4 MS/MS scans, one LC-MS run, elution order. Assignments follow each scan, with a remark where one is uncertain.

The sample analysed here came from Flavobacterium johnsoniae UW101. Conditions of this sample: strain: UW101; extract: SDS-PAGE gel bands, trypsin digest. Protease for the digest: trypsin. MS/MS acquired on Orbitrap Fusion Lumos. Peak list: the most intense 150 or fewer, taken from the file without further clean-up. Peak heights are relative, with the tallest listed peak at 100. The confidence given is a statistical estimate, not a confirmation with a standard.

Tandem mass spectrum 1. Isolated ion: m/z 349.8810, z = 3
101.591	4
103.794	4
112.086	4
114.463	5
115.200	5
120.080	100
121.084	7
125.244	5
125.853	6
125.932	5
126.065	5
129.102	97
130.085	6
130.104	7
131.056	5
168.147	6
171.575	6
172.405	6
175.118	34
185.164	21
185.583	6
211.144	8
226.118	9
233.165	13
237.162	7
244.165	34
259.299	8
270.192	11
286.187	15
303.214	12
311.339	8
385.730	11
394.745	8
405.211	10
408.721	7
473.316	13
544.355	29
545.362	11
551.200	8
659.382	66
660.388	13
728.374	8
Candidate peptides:
1) FLKDAGIKR 0.95
Identified fragments: 175.118 y1 | 303.214 y2 | 473.316 y4 | 237.162 y4^2 | 544.355 y5 | 659.382 y6 | 286.187 y2-NH3 | 385.730 y7-NH3^2 | 233.165 a2 | 112.086 R-NH3 immonium | 120.080 F immonium | 121.084 F immonium 13C | 545.362 y5 13C | 660.388 y6 13C

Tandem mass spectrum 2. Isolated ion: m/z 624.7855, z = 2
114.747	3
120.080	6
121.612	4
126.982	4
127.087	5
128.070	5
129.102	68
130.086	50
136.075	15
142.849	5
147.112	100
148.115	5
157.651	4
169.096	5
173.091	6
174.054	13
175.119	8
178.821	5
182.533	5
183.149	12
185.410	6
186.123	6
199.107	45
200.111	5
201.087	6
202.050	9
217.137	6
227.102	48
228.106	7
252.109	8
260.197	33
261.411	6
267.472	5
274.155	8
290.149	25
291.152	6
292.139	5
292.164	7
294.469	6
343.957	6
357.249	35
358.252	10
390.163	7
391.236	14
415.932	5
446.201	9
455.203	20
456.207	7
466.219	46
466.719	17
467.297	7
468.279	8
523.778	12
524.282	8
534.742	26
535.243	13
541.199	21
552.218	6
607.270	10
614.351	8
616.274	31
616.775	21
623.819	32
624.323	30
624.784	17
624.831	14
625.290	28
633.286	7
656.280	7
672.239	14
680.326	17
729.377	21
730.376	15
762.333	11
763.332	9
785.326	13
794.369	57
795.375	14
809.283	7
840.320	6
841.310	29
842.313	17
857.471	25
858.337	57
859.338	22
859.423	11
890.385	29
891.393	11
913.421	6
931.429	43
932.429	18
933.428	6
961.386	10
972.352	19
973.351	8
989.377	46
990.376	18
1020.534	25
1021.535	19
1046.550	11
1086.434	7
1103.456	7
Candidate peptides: no peptide assigned

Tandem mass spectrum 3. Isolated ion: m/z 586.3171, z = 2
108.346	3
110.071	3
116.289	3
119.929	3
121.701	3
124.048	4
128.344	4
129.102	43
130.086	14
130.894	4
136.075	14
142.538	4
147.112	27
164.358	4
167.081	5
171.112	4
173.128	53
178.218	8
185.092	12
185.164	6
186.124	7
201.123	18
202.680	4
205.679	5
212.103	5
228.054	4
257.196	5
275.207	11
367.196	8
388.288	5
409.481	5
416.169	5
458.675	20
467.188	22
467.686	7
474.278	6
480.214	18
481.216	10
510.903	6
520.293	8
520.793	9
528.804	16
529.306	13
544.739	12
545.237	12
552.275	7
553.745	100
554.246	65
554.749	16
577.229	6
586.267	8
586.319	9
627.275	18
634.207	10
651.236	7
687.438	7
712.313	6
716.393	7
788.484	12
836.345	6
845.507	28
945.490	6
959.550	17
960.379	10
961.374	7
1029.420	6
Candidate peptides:
1) DPNGTLDALKK 0.99
Identified fragments: 147.112 y1 | 275.207 y2 | 388.288 y3 | 687.438 y6 | 788.484 y7 | 845.507 y8 | 959.550 y9 | 528.804 y10^2 | 129.102 y1-H2O | 130.086 y1-NH3 | 257.196 y2-H2O | 520.293 y10-NH3^2 | 467.188 b5-H2O | 185.092 a2 | 586.319 precursor^2 | 520.793 y10-NH3^2 13C | 529.306 y10^2 13C

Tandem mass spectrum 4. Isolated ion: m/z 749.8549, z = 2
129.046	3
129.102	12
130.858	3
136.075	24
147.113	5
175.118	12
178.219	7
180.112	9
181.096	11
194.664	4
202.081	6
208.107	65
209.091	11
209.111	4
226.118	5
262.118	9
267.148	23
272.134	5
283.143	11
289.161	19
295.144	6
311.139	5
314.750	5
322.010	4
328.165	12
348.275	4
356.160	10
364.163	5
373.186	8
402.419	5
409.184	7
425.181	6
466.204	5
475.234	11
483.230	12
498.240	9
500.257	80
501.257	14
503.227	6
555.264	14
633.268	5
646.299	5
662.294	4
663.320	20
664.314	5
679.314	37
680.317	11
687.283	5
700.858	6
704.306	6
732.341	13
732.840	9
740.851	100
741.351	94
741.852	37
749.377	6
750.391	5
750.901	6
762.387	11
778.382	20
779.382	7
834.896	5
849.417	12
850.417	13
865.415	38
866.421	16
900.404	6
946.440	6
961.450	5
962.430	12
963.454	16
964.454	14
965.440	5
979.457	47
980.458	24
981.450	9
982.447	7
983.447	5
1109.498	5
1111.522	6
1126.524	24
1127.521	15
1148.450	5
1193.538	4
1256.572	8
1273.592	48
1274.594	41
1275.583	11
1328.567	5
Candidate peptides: no reliable match